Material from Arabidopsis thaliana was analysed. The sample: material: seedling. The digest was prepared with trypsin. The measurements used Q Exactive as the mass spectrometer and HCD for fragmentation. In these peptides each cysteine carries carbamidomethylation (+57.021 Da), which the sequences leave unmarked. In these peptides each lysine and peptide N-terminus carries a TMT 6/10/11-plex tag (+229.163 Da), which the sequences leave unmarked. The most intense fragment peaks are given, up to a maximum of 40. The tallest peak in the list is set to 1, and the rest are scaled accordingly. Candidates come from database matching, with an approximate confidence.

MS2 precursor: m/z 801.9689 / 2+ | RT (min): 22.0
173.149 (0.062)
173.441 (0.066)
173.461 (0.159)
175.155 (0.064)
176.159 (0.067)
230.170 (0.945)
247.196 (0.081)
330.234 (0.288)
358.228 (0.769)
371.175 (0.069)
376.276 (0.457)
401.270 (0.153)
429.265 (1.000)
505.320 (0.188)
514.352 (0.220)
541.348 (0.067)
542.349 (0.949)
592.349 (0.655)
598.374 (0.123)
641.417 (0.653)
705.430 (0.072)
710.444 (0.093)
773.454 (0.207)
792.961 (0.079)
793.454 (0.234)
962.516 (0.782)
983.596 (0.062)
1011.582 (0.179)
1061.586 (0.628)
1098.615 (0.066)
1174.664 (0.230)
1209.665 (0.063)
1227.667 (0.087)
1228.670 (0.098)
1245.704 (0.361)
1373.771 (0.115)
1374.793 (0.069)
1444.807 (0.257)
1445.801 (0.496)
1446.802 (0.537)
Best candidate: QAIVCPISEK
Assignment confidence: secure, 99%
PTMs: only the fixed ones | Formula: C65[13C]8H125N15[15N]2O20S | Monoisotopic mass: 1601.9217 Da | Mass error: +1.0 ppm | Intensity explained: 79% | Bond coverage: 8 of 9 | Stretches of unproven order: C5-P6
Interpreted peaks:
- 230.17: intact tag
- 330.23: a1
- 358.23: b1
- 371.18: internal CPI
- 376.28: y1
- 401.27: a2
- 429.27: b2
- 505.32: y2
- 514.35: a3
- 542.35: b3
- 592.35: y3
- 641.42: b4
- 705.43: y4
- 792.96: precursor-H2O 2+
- 793.45: precursor-NH3 2+
- 962.52: y6
- 983.60: a7
- 1011.58: b7
- 1061.59: y7
- 1098.62: b8
- 1174.66: y8
- 1227.67: b9
- 1228.67: y9-NH3
- 1245.70: y9